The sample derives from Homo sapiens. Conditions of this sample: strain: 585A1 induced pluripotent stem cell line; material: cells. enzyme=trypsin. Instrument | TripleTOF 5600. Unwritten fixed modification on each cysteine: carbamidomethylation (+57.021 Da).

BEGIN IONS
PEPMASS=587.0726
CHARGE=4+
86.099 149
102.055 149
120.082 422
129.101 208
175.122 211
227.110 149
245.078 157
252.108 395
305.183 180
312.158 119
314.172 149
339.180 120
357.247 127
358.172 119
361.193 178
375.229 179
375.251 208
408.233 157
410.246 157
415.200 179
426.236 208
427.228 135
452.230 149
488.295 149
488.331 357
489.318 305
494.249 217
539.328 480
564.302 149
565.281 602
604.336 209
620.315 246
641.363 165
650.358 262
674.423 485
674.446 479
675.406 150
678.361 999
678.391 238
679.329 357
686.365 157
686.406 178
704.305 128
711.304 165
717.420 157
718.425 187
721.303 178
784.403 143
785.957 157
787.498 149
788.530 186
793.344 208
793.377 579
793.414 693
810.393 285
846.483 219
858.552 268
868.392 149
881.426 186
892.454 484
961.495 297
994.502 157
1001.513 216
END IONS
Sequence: NHLEALPPEIGGCVALSVLSLR (90%)
Mods: only the fixed ones
Elemental formula: C103H173N29O31S
Precursor error: +1.7 ppm
Share of listed intensity explained: 28%
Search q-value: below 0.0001
Species: Homo sapiens
Observed mass: 2344.261 Da
Interpreted peaks: 86.099 immonium L/I; 102.055 immonium E; 175.122 y1; 252.108 b2; 314.172 internal-LEA; 375.229 y3; 488.331 y4; 565.281 b5; 674.423 y6; 678.361 b6; 787.498 y7; 858.552 y8; 1001.513 b9